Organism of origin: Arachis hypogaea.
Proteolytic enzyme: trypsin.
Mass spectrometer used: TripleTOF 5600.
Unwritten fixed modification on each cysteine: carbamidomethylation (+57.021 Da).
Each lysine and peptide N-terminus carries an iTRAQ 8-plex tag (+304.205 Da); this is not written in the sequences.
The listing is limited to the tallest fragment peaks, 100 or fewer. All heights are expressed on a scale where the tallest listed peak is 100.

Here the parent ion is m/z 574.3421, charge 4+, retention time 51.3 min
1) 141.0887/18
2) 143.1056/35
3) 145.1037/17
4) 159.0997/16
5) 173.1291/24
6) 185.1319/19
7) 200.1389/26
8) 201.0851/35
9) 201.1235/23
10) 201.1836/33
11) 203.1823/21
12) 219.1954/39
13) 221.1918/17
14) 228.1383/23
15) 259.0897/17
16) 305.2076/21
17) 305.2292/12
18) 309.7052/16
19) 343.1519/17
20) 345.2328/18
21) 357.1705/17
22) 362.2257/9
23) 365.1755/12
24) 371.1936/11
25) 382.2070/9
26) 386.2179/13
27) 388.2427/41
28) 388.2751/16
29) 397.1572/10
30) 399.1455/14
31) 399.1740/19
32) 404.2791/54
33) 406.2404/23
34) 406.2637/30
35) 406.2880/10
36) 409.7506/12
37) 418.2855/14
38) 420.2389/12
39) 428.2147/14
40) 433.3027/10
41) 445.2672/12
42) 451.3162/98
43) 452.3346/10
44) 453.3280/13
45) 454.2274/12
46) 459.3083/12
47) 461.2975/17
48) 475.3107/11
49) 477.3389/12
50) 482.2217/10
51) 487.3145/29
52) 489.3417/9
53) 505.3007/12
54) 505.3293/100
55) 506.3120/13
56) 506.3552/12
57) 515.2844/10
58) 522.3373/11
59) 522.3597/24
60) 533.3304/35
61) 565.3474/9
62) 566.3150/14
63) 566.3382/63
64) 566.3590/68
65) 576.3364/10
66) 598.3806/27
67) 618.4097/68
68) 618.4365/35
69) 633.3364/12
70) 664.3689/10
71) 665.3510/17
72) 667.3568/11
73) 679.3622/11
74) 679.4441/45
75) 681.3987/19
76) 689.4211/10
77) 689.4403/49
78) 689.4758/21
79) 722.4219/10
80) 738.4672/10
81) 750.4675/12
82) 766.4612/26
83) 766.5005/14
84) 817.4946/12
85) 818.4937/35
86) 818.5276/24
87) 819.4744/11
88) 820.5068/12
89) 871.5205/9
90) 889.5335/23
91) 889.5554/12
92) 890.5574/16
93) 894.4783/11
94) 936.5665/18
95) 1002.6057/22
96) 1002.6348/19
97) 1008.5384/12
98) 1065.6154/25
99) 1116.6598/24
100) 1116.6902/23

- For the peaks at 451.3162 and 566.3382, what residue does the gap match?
  The difference is 115.0220, which corresponds to aspartate (D), residue mass 115.0269.

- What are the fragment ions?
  {"505.3293": "b(2)", "451.3162": "y(1)", "618.4097": "b(3)", "566.3382": "y(2)", "689.4403": "b(4)", "818.4937": "b(5)", "406.2637": "b(1)", "487.3145": "b(2)-H2O", "766.4612": "y(4)", "1065.6154": "y(7)", "1116.6598": "b(8)", "889.5335": "b(6)", "1002.6057": "b(7)", "936.5665": "y(6)", "428.2147": "EAIN internal", "477.3389": "a(2)", "871.5205": "b(6)-H2O"}

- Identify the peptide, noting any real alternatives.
  TVLAEAINIEGLSLDK
Probability: 0.99

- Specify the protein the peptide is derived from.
  Eukaryotic translation initiation factor 3 subunit K (Ahy_A01g001759, A0A445EPC0), residues 162 to 177 (other genes whose proteins hold it: 1).

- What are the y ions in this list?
  y1, y2, y4, y6 and y7.

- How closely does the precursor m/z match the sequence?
  With a calculated m/z of 574.3411, the error comes to +1.7 ppm.

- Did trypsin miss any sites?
  Missed sites: 0.